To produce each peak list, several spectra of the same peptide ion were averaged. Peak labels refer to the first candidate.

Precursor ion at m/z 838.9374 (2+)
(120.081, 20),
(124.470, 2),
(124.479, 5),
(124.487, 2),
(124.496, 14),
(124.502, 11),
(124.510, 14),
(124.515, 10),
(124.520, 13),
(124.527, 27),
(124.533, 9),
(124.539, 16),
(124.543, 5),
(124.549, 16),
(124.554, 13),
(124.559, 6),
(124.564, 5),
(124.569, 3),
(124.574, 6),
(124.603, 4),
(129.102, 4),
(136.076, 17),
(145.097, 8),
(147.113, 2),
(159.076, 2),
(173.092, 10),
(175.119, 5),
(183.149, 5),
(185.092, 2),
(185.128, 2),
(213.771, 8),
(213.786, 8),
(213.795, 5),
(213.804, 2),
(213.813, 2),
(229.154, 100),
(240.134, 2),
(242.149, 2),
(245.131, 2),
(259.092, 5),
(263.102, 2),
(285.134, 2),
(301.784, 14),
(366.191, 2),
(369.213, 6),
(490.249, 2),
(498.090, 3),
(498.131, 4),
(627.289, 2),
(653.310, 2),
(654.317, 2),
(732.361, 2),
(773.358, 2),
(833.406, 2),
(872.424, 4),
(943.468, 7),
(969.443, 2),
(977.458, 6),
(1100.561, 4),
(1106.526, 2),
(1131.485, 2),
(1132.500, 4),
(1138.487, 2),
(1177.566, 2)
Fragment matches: [(229.154, "y2 +PL"), (773.358, "b7"), (872.424, "b8 +V"), (943.468, "b9 +A"), (1106.526, "b10 +Y"), (1177.566, "b11 +A"), (369.213, "y4-H2O"), (627.289, "b6-H2O"), (129.102, "a2"), (242.149, "internal ALG"), (136.076, "imm(Y)")]
What it could be:
* VGMTQQQVAYALGTPL: 0.90
PTMs: none | Molecular formula: C74H121N19O23S | Intensity explained: 31%

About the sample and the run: Sample origin: Escherichia coli. Ion dissociation was performed by HCD.